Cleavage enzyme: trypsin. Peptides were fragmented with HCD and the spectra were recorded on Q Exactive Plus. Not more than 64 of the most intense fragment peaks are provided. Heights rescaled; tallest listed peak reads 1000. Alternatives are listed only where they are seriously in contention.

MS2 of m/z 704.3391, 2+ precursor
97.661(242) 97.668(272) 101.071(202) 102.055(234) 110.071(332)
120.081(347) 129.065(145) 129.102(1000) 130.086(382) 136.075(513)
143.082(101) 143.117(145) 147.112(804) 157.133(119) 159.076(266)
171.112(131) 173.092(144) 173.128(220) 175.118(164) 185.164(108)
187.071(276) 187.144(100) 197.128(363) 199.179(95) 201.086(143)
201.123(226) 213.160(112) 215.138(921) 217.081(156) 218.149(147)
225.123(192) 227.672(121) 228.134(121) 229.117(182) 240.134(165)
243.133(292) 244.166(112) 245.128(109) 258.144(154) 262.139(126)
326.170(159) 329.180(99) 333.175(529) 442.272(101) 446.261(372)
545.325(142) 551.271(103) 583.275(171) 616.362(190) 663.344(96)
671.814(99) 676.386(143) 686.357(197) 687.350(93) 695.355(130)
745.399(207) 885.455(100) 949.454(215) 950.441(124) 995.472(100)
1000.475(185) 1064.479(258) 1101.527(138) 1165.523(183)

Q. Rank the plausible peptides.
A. {"ELTDGM[Oxidation]Q[Deamidated]AVIGEK": 0.99}

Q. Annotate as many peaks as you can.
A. y(1) (147.112), y(3) (333.175), y(4) (446.261), y(5) (545.325), y(6) (616.362), y(7) (745.399), y(9) (949.454), y(10) (1064.479), y(11) (1165.523), y(11)++ (583.275), b(2) (243.133), y(1)-H2O (129.102), y(1)-NH3 (130.086), y(2)-H2O (258.144), y(9)-CH4SO (885.455), y(11)-CH4SO (1101.527), y(11)-CH4SO++ (551.271), b(2)-H2O (225.123), b(3)-H2O (326.170), a(1) (102.055), a(2) (215.138)

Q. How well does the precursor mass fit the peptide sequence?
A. Calculation gives m/z 704.3372, hence an error of +2.7 ppm.